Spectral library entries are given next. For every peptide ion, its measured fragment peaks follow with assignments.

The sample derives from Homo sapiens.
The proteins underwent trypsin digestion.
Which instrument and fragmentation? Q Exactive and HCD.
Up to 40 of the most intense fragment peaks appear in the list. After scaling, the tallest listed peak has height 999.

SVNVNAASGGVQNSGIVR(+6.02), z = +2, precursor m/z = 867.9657
148.599 ... 77
159.114 ... 246 [a2]
181.139 ... 147 [y1]
186.090 ... 97 [internal NA]
186.125 ... 257 [internal VN-28]
187.109 ... 280 [b2]
214.120 ... 189 [internal VN]
280.209 ... 97 [y2]
301.152 ... 957 [b3]
354.177 ... 115
365.265 ... 127
372.227 ... 166 [a4]
399.204 ... 116
400.222 ... 191 [b4]
408.827 ... 100
474.868 ... 101
568.278 ... 136 [b6-17]
585.298 ... 170 [b6]
651.389 ... 177 [y6]
726.360 ... 103
739.397 ... 526
762.429 ... 128 [y7-17]
779.444 ... 203 [y7]
781.687 ... 107
836.669 ... 110
930.452 ... 107
935.535 ... 207 [y9]
992.560 ... 781 [y10]
1079.594 ... 979 [y11]
1150.627 ... 999 [y12]
1221.679 ... 476 [y13]
1222.663 ... 310
1318.716 ... 137
1335.716 ... 872 [y14]
Confidence: secure

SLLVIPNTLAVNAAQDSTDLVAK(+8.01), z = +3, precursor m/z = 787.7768
101.072 ... 95 [Imm-Q]
120.081 ... 139
136.076 ... 120
137.105 ... 82
137.116 ... 104 [y1-18]
143.119 ... 74
155.128 ... 183 [y1]
173.129 ... 786 [a2]
185.165 ... 121 [internal LV-28]
186.088 ... 97 [internal NA]
201.124 ... 852 [b2]
212.104 ... 135 [internal PN]
213.161 ... 150 [internal LV]
226.165 ... 290 [y2]
269.188 ... 82
272.173 ... 146
295.141 ... 108 [internal PNT-18]
313.151 ... 216 [internal PNT]
314.208 ... 999 [b3]
325.234 ... 123 [y3]
367.207 ... 232
385.284 ... 123 [a4]
395.268 ... 94 [b4-18]
413.277 ... 527 [b4]
426.237 ... 145 [internal IPNT]
438.319 ... 107 [y4]
497.274 ... 200 [internal PNTLA]
526.362 ... 145 [b5]
539.294 ... 80
596.347 ... 150
741.434 ... 146
781.425 ... 108
856.455 ... 315 [y8]
967.490 ... 144 [y9-17]
984.511 ... 221 [y9]
1055.551 ... 283 [y10]
1126.585 ... 144 [y11]
1240.628 ... 207 [y12]
1339.698 ... 91 [y13]
1410.724 ... 129 [y14]
Confidence: secure

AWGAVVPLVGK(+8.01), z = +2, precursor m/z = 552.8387
110.072 ... 98
120.081 ... 238
130.065 ... 184
132.081 ... 272
136.076 ... 206
137.117 ... 80 [y1-18]
155.127 ... 78 [y1]
159.092 ... 171 [Imm-W]
171.113 ... 69 [internal AV]
183.150 ... 138 [internal PL-28]
186.124 ... 95
187.087 ... 750
198.087 ... 130
211.145 ... 234 [internal PL]
228.135 ... 152 [internal GAV]
230.129 ... 630 [a2]
233.166 ... 82
249.160 ... 184
258.124 ... 459 [b2]
277.155 ... 139
302.197 ... 72
310.213 ... 194 [internal VPL]
311.217 ... 208 [y3]
315.145 ... 282 [b3]
327.203 ... 115 [internal GAVV]
348.193 ... 83
386.181 ... 76 [b4]
508.804 ... 78 [y10-17(2+)]
521.355 ... 999 [y5]
537.343 ... 89
620.423 ... 236 [y6]
636.409 ... 99
642.395 ... 107
643.397 ... 137
719.495 ... 155 [y7]
756.481 ... 101
790.529 ... 73 [y8]
826.514 ... 79
827.521 ... 185
847.551 ... 642 [y9]
Confidence: secure